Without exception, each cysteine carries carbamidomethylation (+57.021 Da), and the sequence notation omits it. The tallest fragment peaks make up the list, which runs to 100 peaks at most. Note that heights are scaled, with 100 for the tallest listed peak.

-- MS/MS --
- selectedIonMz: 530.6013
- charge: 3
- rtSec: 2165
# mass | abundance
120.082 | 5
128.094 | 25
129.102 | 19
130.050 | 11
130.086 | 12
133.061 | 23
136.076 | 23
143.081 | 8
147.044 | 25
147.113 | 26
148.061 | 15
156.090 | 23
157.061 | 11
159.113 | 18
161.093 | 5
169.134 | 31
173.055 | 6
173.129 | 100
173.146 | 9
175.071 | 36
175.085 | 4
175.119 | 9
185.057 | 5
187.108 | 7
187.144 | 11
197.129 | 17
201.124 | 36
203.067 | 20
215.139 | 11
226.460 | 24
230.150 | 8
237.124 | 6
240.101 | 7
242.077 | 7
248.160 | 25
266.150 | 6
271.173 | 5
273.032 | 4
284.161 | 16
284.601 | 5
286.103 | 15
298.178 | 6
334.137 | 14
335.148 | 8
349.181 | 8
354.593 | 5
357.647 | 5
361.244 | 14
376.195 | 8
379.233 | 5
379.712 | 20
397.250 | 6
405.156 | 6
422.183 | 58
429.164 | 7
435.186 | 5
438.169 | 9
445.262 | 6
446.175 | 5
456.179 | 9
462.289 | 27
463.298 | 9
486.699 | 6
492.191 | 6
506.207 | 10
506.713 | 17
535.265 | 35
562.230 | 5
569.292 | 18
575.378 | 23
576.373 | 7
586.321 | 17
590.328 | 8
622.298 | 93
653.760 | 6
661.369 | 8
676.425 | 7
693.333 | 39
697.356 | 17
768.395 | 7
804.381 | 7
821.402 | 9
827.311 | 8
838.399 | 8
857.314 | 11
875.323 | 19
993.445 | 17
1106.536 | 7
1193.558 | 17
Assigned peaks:
mz,ion
173.129,a2
175.119,y1
201.124,b2
266.150,internal PVS-H2O
284.161,internal PVS
298.178,b3
335.148,y2
379.233,b4-H2O
397.250,b4
405.156,y3-NH3
422.183,y3
535.265,y4
569.292,internal PVSLGD
622.298,y5
693.333,y6
804.381,y7-NH3
821.402,y7
993.445,y9
1106.536,y10
1193.558,y11
Likeliest peptide: SLPVSLGDQASISCR
Confidence in the match: confident, 99%
Next best: none
Formula: C65H112N20O24S
Calculated monoisotopic mass: 1588.7879 Da
Precursor mass error: -3.7 ppm
Matched intensity: 37%
Bonds covered: 12 of 14
Measured neutral mass: 1588.782 Da
Stretches of unproven order: S1-L2, G7-D8

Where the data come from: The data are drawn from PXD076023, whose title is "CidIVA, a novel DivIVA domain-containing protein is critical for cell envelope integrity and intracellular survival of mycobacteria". Proteins were cut into peptides with trypsin. The measurements used orbitrap as the mass spectrometer and HCD for fragmentation.